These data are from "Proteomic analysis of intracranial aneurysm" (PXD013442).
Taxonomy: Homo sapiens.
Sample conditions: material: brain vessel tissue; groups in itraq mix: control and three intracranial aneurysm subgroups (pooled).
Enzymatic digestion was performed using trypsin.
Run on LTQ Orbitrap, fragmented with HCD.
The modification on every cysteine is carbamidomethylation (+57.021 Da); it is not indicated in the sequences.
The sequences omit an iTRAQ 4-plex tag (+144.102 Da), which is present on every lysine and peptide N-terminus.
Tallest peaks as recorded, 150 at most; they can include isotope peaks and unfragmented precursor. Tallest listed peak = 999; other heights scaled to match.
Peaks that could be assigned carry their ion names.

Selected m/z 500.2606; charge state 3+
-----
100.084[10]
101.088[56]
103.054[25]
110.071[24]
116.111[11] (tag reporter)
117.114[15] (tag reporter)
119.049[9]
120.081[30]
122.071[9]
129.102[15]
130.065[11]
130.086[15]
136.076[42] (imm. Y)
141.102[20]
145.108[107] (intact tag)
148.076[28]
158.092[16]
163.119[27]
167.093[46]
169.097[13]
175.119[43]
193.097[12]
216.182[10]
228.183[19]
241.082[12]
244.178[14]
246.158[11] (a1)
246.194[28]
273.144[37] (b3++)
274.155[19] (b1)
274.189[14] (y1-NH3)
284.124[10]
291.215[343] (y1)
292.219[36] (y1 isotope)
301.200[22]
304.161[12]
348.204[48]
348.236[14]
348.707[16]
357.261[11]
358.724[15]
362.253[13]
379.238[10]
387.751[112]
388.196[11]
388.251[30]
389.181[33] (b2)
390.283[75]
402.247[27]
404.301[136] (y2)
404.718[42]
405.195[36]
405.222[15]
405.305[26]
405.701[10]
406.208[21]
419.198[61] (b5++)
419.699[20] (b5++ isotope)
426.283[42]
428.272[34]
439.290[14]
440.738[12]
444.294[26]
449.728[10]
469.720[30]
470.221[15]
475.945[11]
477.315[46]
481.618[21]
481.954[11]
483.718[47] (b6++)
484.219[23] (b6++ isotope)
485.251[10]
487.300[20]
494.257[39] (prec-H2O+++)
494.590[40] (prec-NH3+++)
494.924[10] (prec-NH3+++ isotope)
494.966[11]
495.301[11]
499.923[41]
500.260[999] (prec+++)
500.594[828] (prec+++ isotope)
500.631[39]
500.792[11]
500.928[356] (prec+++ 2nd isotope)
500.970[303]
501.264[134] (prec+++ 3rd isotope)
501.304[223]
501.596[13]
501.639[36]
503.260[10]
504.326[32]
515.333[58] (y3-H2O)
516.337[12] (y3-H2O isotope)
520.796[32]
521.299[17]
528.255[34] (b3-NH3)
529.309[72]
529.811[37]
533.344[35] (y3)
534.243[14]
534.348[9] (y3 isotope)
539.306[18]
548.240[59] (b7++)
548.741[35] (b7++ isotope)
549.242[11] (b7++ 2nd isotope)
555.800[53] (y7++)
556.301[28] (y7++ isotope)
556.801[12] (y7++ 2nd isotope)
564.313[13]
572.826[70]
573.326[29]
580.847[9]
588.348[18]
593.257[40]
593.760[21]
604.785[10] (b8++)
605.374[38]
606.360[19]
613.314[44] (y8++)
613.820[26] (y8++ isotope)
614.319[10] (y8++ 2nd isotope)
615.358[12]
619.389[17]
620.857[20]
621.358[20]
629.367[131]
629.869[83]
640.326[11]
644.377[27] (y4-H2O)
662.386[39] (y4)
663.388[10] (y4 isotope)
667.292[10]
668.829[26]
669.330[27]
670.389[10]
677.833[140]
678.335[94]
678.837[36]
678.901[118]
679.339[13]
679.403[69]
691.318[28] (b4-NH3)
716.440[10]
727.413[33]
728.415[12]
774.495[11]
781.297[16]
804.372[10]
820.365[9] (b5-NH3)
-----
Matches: {"EDRYEEEIK": "very high"}
Mods: only the fixed ones; Calculated mass: 1497.7555 Da; Cleavages seen: 7 of 8; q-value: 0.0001; Source protein: Tropomyosin alpha-1 chain (TPM1, P09493); Organism: Homo sapiens; Neutral mass: 1497.760 Da; Order not fixed by the main ion series: Y4-E5